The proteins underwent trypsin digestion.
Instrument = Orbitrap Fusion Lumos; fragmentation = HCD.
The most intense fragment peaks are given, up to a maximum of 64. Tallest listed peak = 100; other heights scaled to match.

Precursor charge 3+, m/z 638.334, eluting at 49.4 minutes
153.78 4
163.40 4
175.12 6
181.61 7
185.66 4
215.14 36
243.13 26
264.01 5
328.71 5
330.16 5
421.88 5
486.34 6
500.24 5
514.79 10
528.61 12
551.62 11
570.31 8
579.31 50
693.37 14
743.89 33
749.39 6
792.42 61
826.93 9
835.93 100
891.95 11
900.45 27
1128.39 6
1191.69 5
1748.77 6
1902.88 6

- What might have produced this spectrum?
  LESPTIDEREQEVLVR
ID confidence: 99%

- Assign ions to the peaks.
  175.12 [y(1)], 215.14 [a(2)], 243.13 [b(2)], 330.16 [b(3)], 486.34 [y(4)], 514.79 [y(8) 2+], 528.61 [y(13) 3+], 570.31 [y(9)-H2O 2+], 579.31 [y(9) 2+], 693.37 [y(11) 2+], 743.89 [y(12) 2+], 792.42 [y(13) 2+], 826.93 [y(14)-H2O 2+], 835.93 [y(14) 2+], 891.95 [y(15)-NH3 2+], 900.45 [y(15) 2+]